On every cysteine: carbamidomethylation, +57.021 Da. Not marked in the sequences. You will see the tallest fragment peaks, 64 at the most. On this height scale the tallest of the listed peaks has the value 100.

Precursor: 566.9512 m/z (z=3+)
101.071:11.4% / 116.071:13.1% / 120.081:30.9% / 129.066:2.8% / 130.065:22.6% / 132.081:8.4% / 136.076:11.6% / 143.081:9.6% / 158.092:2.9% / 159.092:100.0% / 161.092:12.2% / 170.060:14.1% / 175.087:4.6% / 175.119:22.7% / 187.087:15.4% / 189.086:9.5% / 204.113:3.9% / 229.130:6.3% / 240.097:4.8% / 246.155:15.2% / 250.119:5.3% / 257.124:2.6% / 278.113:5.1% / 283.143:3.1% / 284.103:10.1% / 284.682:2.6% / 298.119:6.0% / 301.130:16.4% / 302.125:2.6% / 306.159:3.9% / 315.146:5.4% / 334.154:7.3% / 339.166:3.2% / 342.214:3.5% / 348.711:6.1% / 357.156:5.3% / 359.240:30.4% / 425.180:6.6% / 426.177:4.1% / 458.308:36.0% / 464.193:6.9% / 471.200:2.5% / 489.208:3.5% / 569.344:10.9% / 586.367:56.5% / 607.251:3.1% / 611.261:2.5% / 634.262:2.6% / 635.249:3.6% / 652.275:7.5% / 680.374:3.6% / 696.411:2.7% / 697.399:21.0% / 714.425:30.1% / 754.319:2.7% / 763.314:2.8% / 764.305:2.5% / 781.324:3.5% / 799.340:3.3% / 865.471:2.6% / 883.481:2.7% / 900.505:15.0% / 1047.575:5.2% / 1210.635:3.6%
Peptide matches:
#1 STWNYFWQQVLAR: 99%
Mods: none
Elemental formula: C81H111N21O20
Calculated monoisotopic mass: 1697.8314 Da
Intensity explained: 77%
Backbone bonds with an ion: 10 of 12
Measured neutral mass: 1697.832 Da
Stretches of unproven order: S1-T2, W3-N4
Fragment annotation: imm(Q) 101.07, imm(F) 120.08, imm(Y) 136.08, y1-NH3 158.09, imm(W) 159.09, a2 161.09, y1 175.12, b2 189.09, y2-NH3 229.13, y2 246.16, internal-NY-CO 250.12, internal-QQ 257.12, internal-NY 278.11, internal-WN 301.13, internal-FW-CO 306.16, internal-WQ 315.15, internal-FW 334.15, y3-NH3 342.21, b3-H2O 357.16, y3 359.24, internal-NYF 425.18, y4 458.31, internal-WNY 464.19, b4-H2O 471.20, b4 489.21, y5-NH3 569.34, y5 586.37, internal-WNYF 611.26, b5-H2O 634.26, b5-NH3 635.25, b5 652.28, y6-NH3 697.40, y6 714.43, b6-H2O 781.32, b6 799.34, y7-NH3 883.48, y7 900.51, y8 1047.58, y9 1210.64

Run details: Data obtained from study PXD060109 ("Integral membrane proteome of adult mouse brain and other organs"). Organism: Mus musculus. The sample: genotype: wild type; material: kidney; extract: integral membrane fraction (carbonate-extracted); time: adult. The proteins were cleaved with trypsin.